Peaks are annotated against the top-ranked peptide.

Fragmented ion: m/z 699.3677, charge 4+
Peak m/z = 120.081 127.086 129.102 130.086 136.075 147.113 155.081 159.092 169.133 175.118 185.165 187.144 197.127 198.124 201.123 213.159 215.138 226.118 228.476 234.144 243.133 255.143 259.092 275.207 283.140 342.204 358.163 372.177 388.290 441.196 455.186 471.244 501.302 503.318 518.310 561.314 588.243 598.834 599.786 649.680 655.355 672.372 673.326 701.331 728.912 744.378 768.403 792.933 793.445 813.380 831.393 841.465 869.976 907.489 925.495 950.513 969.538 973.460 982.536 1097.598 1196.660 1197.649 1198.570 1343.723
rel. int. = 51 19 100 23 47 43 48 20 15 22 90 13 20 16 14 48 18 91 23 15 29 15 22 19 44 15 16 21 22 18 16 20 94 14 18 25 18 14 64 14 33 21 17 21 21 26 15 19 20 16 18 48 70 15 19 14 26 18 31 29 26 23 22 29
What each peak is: 120.08 imm(F), 127.09 int(GP-CO), 129.10 y1-H2O+, 130.09 y1-NH3+, 147.11 y1+, 155.08 int(GP), 185.17 a2+, 198.12 int(PQ-CO), 213.16 b2+, 215.14 int(LE-CO), 226.12 int(PQ), 243.13 int(LE), 259.09 int(EE), 275.21 y2+, 283.14 int(PQG), 342.20 b3+, 358.16 int(EEV), 372.18 int(LEE), 388.29 y3+, 471.24 b4+, 503.32 y4+, 561.31 y15+++, 598.83 y10++, 655.36 y18+++, 672.37 y11++, 673.33 b6+, 728.91 y12++, 792.93 y14++, 813.38 b8-H2O+, 831.39 b8+, 841.47 y15++, 869.98 y16++, 925.50 y17-NH3++, 969.54 y8+, 982.54 y18++, 1097.60 y9+, 1196.66 y10+, 1343.72 y11+
ID: VLEEVCASPQGPGALFVQSHLEDLKK (99%)
Modifications: none
Share of listed intensity explained: 66%
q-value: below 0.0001
Source protein: RRP12-like protein (RRP12, Q5JTH9)
Species: Homo sapiens
Precursor neutral mass: 2793.442 Da
Order not fixed by the main ion series: V1-L2, V5-C6, A7-S8, P9-Q10, G13-A14, S19-E22

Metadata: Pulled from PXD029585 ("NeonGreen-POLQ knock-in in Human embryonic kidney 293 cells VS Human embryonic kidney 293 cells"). The specimen is from Homo sapiens. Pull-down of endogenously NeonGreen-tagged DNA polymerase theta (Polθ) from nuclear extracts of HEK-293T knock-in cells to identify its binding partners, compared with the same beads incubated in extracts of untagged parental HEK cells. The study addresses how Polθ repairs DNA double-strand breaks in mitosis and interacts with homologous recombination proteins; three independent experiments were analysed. Proteins were digested with trypsin. Spectra were recorded on Orbitrap Exploris 480 using HCD fragmentation.